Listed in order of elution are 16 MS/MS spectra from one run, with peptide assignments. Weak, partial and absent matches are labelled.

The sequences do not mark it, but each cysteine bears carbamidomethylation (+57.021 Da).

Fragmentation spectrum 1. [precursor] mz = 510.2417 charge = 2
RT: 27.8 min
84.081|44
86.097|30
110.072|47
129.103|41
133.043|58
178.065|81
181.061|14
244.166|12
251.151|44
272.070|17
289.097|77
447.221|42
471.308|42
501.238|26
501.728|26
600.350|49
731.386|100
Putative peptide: CQMEARPK, confident
Matched intensity: 66%
Bond coverage: 4 of 7
Taxon: Pseudomonas putida
Marked peaks: {"731.386": "y6", "289.097": "b2", "133.043": "a1", "600.350": "y5", "84.081": "imm(K-NH3)", "471.308": "y4", "129.103": "y1-H2O", "501.728": "precursor-NH3++", "501.238": "precursor-H2O++", "272.070": "b2-NH3", "244.166": "y2"}

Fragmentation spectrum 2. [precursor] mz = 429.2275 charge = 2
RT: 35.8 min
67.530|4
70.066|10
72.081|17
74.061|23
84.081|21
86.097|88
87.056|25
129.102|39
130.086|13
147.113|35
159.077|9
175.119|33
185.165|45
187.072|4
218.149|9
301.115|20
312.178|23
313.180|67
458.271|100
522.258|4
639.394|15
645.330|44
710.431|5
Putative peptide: ADNVPVSR, probable
Matched intensity: 33%
Bond coverage: 4 of 7
Taxon: Pseudomonas putida
Marked peaks: {"458.271": "y4", "175.119": "y1", "87.056": "imm(N)", "301.115": "b3", "72.081": "imm(V)", "70.066": "imm(P)", "159.077": "a2", "187.072": "b2"}

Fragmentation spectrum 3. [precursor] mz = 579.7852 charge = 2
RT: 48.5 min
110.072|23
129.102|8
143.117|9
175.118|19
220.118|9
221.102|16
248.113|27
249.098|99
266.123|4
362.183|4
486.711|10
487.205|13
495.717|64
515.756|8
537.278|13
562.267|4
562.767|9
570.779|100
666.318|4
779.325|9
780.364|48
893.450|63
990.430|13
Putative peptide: QHLNESQFR, confident
Matched intensity: 72%
Bond coverage: 6 of 8
Taxon: Pseudomonas putida
Marked peaks: {"570.779": "precursor-H2O++", "249.098": "b2-NH3", "893.450": "y7", "780.364": "y6", "248.113": "b2-H2O", "110.072": "imm(H)", "175.118": "y1", "537.278": "y4", "515.756": "y8++", "266.123": "b2", "666.318": "y5", "362.183": "b3-NH3"}

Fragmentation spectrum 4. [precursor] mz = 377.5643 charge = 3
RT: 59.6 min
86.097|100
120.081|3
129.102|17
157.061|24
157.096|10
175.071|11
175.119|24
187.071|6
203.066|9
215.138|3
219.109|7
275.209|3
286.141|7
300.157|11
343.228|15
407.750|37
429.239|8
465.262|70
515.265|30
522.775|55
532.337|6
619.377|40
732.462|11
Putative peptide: VGEIISGTVKK, confident
Matched intensity: 41%
Bond coverage: 6 of 10
Taxon: Pseudomonas putida
Marked peaks: {"86.097": "imm(L/I)", "619.377": "y6", "129.102": "a2", "732.462": "y7", "300.157": "int(GEI)", "157.096": "b2", "286.141": "b3", "532.337": "y5", "275.209": "y2"}

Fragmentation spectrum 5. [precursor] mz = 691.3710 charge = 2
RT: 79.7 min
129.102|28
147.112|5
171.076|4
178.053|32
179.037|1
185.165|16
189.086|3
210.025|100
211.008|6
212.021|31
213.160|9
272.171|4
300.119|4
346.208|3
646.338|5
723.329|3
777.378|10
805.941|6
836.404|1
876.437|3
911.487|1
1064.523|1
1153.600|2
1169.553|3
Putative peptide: VIEEHDLSIAQK, probable
Matched intensity: 24%
Bond coverage: 5 of 11
Taxon: Pseudomonas putida
Marked peaks: {"129.102": "y1-H2O", "185.165": "a2", "213.160": "b2", "147.112": "y1", "346.208": "y3", "723.329": "b6", "911.487": "y8"}

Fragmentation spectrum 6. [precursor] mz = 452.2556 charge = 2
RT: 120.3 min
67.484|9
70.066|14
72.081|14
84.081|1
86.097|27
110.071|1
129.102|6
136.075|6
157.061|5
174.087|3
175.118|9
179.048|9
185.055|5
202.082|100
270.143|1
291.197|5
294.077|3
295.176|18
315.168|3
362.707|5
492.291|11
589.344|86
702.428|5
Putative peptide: SNLPAVFR, confident
Matched intensity: 85%
Bond coverage: 4 of 7
Taxon: Pseudomonas putida
Marked peaks: {"202.082": "b2", "589.344": "y5", "86.097": "imm(L/I)", "295.176": "y5++", "70.066": "imm(P)", "72.081": "imm(V)", "492.291": "y4", "175.118": "y1", "185.055": "b2-NH3", "702.428": "y6", "174.087": "a2", "315.168": "b3"}

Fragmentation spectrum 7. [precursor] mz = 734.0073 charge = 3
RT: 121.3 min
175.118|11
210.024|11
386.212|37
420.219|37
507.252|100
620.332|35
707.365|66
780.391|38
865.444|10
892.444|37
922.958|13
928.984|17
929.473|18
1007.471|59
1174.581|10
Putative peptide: SSSEQAQASGFIDGQSLSGSTR, probable
Matched intensity: 69%
Bond coverage: 7 of 21
Taxon: Pseudomonas putida
Marked peaks: {"507.252": "y5", "707.365": "y7", "1007.471": "y10", "892.444": "y9", "420.219": "y4", "620.332": "y6", "175.118": "y1"}

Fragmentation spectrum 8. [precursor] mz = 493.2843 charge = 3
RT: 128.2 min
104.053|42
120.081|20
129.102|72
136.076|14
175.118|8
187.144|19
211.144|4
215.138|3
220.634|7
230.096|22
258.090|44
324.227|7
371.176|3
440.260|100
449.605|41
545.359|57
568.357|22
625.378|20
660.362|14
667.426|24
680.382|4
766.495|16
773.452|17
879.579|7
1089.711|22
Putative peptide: MPCPLLVVKPAPR, confident
Matched intensity: 74%
Bond coverage: 9 of 12
Taxon: Pseudomonas putida
Marked peaks: {"440.260": "y4", "545.359": "y10++", "258.090": "int(PC)", "104.053": "imm(M)", "449.605": "y12+++", "667.426": "y6", "1089.711": "y10", "230.096": "int(PC-CO)", "568.357": "y5", "625.378": "y11++", "766.495": "y7", "175.118": "y1", "324.227": "int(PLL)", "879.579": "y8", "220.634": "y4++", "211.144": "int(PL)", "680.382": "int(PCPLLV)", "371.176": "int(CPL)"}

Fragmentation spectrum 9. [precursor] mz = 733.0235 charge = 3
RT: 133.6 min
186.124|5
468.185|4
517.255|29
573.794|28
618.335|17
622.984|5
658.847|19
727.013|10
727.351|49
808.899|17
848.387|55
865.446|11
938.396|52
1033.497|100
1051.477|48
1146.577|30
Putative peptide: NTDHLNADGIIGKDDTWGVR, probable
Matched intensity: 100%
Bond coverage: 9 of 19
Taxon: Pseudomonas putida
Marked peaks: {"1033.497": "y9", "848.387": "y7", "938.396": "b9", "727.351": "precursor-NH3+++", "1051.477": "b10", "1146.577": "y10", "517.255": "y9++", "573.794": "y10++", "658.847": "y12++", "808.899": "y15++", "618.335": "y5", "865.446": "y16++", "727.013": "precursor-H2O+++", "622.984": "y17+++", "186.124": "int(GK)", "468.185": "b4"}

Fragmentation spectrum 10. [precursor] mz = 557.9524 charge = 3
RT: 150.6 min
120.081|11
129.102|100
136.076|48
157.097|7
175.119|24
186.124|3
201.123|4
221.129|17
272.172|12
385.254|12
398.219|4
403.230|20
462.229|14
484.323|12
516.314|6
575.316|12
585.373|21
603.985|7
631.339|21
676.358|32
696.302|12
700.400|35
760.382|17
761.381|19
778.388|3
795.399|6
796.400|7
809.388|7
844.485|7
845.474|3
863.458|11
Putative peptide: EHFGPQLYDTVIPR, confident
Matched intensity: 40%
Bond coverage: 8 of 13
Taxon: Pseudomonas putida
Marked peaks: {"136.076": "imm(Y)", "700.400": "y6", "175.119": "y1", "585.373": "y5", "385.254": "y3", "696.302": "b6", "484.323": "y4", "272.172": "y2", "863.458": "y7", "120.081": "imm(F)", "809.388": "b7"}

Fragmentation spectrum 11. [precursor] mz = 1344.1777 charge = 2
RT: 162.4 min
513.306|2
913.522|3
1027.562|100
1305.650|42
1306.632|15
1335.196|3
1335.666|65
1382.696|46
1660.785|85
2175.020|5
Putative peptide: RAELLNAQSGINDYDNPGFVPLQR, possible
Marked peaks: {"1027.562": "y9", "1660.785": "b15", "1335.666": "precursor-NH3++", "1382.696": "b13", "1305.650": "y11", "2175.020": "b20", "913.522": "y8", "513.306": "y4"}

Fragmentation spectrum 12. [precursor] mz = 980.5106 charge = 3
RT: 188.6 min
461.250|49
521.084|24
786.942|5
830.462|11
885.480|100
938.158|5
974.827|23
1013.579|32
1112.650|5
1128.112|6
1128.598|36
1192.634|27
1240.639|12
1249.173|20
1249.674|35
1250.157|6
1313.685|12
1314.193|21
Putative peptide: GAGQELENDTQKLTLNDVKPVLDGWAK, probable
Matched intensity: 80%
Bond coverage: 8 of 26
Taxon: Pseudomonas putida
Marked peaks: {"885.480": "y8", "461.250": "y4", "1249.674": "y22++ M+1", "1013.579": "y9", "1192.634": "y21++", "974.827": "precursor-NH3+++", "1314.193": "y23++ M+1", "1249.173": "y22++", "1240.639": "y22-NH3++", "1313.685": "y23++", "1128.112": "y20++", "1112.650": "y10"}

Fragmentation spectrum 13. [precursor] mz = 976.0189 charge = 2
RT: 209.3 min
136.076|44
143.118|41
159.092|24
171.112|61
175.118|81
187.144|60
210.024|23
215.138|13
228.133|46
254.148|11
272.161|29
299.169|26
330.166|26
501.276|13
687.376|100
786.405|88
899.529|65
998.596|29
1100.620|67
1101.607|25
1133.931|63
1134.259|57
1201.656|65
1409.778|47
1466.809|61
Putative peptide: GAVADAGPWQVLVSSPLQR, probable
Matched intensity: 50%
Bond coverage: 8 of 18
Taxon: Pseudomonas putida
Marked peaks: {"687.376": "y6", "175.118": "y1", "899.529": "y8", "171.112": "int(AV)", "1466.809": "y13", "1409.778": "y12", "228.133": "b3", "143.118": "int(AV-CO)", "998.596": "y9", "299.169": "b4", "159.092": "imm(W)"}

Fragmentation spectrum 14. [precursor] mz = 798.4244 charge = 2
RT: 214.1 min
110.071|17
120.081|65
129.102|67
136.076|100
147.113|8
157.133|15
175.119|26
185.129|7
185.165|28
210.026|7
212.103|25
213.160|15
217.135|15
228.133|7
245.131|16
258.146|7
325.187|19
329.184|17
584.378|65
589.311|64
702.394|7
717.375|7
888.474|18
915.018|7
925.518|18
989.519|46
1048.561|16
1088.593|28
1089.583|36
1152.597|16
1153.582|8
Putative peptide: KEFFRADIAEIEK, probable
Matched intensity: 36%
Bond coverage: 5 of 12
Marked peaks: {"129.102": "y1-H2O", "120.081": "imm(F)", "589.311": "y5", "989.519": "b8-H2O", "888.474": "y8", "147.113": "y1", "702.394": "y6", "258.146": "b2"}

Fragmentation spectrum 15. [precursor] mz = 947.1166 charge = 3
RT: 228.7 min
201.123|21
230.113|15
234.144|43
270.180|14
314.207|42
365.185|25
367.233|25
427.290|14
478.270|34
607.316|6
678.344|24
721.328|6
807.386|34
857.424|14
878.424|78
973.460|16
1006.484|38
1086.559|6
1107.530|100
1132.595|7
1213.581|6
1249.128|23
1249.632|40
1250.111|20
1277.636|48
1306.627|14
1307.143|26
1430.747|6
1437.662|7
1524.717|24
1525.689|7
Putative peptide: LVGMGASIDELTQSCGLTQAEAELMSK, probable
Matched intensity: 68%
Bond coverage: 15 of 26
Taxon: Pseudomonas putida
Marked peaks: {"1107.530": "y10", "878.424": "y8", "1277.636": "y12", "234.144": "y2", "1006.484": "y9", "807.386": "y7", "478.270": "y4", "365.185": "y3", "678.344": "y6", "1524.717": "y14", "201.123": "int(SI)", "973.460": "b10", "230.113": "int(TQ)", "270.180": "b3", "1437.662": "y13", "607.316": "y5", "1086.559": "b11"}

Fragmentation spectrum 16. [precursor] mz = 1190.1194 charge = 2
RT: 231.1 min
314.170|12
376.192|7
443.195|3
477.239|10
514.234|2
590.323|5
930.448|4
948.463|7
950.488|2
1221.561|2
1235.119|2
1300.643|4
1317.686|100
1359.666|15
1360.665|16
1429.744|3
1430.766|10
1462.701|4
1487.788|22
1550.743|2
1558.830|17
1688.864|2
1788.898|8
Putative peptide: LAEIYTEAGLPNGVFNVLTGSGR selected as M+1, probable
Matched intensity: 78%
Bond coverage: 9 of 22
Marked peaks: {"1317.686": "y13", "1487.788": "y15", "1558.830": "y16", "314.170": "b3", "1430.766": "y14", "477.239": "y5", "1788.898": "b17", "948.463": "b9", "376.192": "y4", "590.323": "b5", "930.448": "b9-H2O"}

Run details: Sample species: Pseudomonas putida KT2440. Experimental condition: strain: PaW85 (KT2440 isogenic); material: whole cells; genotype: rluA deletion; medium: M9 glucose + casamino acids; time: mid-log phase. Protease: trypsin. Instrument of acquisition: LTQ Orbitrap XL.